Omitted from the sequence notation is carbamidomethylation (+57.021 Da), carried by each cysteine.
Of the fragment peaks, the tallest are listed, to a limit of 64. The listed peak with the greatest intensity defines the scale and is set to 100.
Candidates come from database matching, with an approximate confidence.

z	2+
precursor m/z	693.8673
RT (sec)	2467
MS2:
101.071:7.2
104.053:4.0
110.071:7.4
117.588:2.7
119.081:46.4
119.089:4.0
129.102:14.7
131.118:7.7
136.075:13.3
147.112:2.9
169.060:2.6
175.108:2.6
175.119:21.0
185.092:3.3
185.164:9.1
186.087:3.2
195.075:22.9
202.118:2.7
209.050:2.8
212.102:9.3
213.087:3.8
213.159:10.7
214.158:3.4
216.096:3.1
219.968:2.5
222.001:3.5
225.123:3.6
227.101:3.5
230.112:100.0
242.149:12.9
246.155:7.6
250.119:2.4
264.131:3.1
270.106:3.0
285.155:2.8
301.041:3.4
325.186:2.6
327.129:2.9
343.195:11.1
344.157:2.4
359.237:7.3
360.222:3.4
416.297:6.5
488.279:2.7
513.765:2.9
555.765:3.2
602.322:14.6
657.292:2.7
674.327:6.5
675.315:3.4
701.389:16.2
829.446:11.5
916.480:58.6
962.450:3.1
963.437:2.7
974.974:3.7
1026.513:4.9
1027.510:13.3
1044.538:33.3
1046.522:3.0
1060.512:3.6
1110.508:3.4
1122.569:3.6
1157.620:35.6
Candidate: TQLQSQVNELAR (confidence 99%)
Calculated monoisotopic mass: 1385.7263 Da
Error: -4.5 ppm
Bonds covered: 10 of 11
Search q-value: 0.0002
Protein: Putative Murein lipoprotein (Modular protein) (NITMOv2_2049, A0A0K2GBY7)
Location: 52-63
Observed mass: 1385.720 Da
Ions assigned:
175.119  y1
246.155  y2
359.237  y3
488.279  y4
602.322  y5
701.389  y6
829.446  y7
916.480  y8
1044.538  y9
1157.620  y10
230.112  b2
343.195  b3
1027.510  y9-NH3
513.765  y9-H2O 2+
212.102  b2-H2O
213.087  b2-NH3
325.186  b3-H2O
202.118  a2
216.096  int(QS)
242.149  int(QL)
344.157  int(QSQ)
101.071  Q immonium

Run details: The sample derives from Nitrospira moscoviensis. Experimental condition: run type: fraction series; strain: M-1; genome: NZ_CP011801.1; material: cells; medium: NOB mineral salts medium with nitrite; setting: membrane bioreactor, steady state; extract: soluble protein fraction, high pH reversed-phase fractionated; fraction: high pH fraction 3. The digest was prepared with trypsin. Note that the instrument was Q Exactive.